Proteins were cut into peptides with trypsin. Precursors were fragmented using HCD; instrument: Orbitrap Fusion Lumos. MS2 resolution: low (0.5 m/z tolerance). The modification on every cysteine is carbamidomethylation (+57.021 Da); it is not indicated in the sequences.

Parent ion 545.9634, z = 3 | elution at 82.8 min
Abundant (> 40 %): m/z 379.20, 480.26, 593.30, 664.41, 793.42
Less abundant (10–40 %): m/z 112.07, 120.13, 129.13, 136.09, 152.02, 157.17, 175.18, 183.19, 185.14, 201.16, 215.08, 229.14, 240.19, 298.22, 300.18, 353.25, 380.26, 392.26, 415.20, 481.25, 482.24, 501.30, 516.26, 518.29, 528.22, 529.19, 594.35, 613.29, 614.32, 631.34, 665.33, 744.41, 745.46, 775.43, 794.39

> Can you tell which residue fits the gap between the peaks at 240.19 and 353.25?
Delta = 113.06; match: leucine or isoleucine (L/I) (residue mass 113.08).

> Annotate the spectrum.
112.07 [b1], 120.13 [F immonium], 136.09 [Y immonium], 157.17 [y1-H2O], 175.18 [y1], 240.19 [b2], 353.25 [b3], 379.20 [y3], 380.26 [y3 isotope], 480.26 [y4], 481.25 [y4 isotope], 516.26 [b4], 593.30 [y5], 594.35 [y5 isotope], 613.29 [b5-H2O], 631.34 [b5], 664.41 [y6], 665.33 [y6 isotope], 744.41 [b6], 745.46 [b6 isotope], 775.43 [y7-H2O], 793.42 [y7], 794.39 [y7 isotope]

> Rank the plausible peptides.
1. [-17.0265]-QKIYDLVEAITGFR, probability 0.99

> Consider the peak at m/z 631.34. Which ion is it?
The signal at m/z 631.34 is annotated b5: the first 5 residues (QKIYD), charge 1+.

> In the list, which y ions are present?
y1, y3, y4, y5, y6 and y7.